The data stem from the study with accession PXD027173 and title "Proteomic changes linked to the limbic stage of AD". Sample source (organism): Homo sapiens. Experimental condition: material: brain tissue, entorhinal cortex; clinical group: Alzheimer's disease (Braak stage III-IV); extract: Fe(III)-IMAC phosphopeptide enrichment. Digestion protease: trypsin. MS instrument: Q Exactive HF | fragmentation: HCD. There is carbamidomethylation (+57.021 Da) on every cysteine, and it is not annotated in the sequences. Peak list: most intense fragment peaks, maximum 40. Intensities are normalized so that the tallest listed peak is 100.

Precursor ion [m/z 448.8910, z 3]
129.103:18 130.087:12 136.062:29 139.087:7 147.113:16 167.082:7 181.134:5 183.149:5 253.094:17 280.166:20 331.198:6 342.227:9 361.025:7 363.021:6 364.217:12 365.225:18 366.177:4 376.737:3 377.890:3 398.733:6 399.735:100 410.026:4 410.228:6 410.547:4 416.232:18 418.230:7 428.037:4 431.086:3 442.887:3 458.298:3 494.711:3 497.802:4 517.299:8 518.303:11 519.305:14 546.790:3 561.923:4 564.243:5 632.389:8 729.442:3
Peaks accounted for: 129.103 is y1-H2O, 130.087 is y1-NH3, 147.113 is y1, 253.094 is b2, 342.227 is y6²⁺, 366.177 is b3, 376.737 is y7-H3PO4²⁺, 410.547 is y10³⁺, 416.232 is prec-H3PO4³⁺, 442.887 is prec-H2O³⁺, 458.298 is y4, 494.711 is b8²⁺, 497.802 is y9-H3PO4²⁺, 546.790 is y9²⁺, 564.243 is b5-H3PO4
Putative peptide: DHIES(+79.97)PKTPIK [confident, 99%]
Molecular formula: C56H94N15O21P | Mass error: +1.9 ppm | Cleavages seen: 7 of 10 | Observed mass: 1343.651 Da | Order taken from the database: E4-S5, P6-K7, P9-I10